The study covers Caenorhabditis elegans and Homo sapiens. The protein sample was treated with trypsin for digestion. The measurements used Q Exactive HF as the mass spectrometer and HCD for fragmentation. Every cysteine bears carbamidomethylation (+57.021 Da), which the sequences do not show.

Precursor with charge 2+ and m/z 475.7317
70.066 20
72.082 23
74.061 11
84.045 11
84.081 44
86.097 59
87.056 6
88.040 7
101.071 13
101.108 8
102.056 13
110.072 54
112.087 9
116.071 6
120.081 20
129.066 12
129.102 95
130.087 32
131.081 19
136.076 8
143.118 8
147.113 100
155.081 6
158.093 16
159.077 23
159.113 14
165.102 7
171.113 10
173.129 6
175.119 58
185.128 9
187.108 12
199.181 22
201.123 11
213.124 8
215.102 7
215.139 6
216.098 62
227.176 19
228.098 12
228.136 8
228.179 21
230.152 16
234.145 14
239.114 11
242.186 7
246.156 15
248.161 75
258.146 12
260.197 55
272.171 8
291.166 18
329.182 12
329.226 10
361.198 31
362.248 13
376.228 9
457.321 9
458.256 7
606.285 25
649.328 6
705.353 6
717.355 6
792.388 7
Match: SASVGSASER
Chance of being right: 0.90
Modifications: none
Monoisotopic mass: 949.4465 Da
Bonds covered: 4 of 9
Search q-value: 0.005
Order not fixed by the main ion series: S1-A2, G5-E9
Fragment ions:
- 72.08: immonium V
- 84.05: immonium E-H2O
- 102.06: immonium E
- 112.09: immonium R-NH3
- 131.08: a2
- 158.09: y1-NH3
- 159.08: b2
- 175.12: y1
- 228.10: b3-H2O
- 606.29: y6
- 705.35: y7
- 792.39: y8